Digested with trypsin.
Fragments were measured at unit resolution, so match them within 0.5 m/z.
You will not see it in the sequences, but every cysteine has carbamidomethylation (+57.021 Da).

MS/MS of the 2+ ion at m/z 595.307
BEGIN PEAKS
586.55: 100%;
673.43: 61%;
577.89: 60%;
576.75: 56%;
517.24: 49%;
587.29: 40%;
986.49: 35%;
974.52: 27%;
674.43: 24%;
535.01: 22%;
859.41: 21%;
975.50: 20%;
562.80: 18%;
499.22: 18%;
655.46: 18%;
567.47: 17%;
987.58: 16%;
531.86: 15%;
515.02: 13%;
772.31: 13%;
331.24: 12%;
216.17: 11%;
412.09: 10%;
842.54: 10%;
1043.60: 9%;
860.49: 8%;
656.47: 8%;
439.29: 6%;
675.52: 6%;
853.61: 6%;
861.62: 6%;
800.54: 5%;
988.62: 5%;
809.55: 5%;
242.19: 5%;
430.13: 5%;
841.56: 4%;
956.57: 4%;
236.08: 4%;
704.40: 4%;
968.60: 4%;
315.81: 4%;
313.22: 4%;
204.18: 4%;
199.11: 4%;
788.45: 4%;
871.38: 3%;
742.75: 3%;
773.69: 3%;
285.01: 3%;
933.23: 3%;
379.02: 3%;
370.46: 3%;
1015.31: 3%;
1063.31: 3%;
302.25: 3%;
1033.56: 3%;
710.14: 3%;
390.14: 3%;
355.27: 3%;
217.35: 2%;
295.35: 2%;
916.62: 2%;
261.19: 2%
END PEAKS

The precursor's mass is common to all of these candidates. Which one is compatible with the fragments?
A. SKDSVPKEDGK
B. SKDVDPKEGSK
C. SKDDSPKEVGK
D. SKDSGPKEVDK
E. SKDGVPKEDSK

A, sequence SKDSVPKEDGK. Series b and y, matched ions: 14 for A, 7 for B, 9 for C, 7 for D and 8 for E.

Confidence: high, 99%
Ion assignments: 199.11 [b2-NH3], 204.18 [y2], 216.17 [b2], 302.25 [y3-NH3], 313.22 [b3-H2O], 331.24 [b3], 390.14 [a4], 499.22 [b5-H2O], 517.24 [b5], 586.55 [parent-H2O^2], 587.29 [parent-NH3^2], 655.46 [y6-H2O], 673.43 [y6], 674.43 [y6 iso1], 772.31 [y7], 841.56 [y8-H2O], 842.54 [y8-NH3], 853.61 [b8-H2O], 859.41 [y8], 860.49 [y8 iso1], 871.38 [b8], 956.57 [y9-H2O], 968.60 [b9-H2O], 974.52 [y9], 975.50 [y9 iso1], 986.49 [b9], 987.58 [b9 iso1], 1043.60 [b10]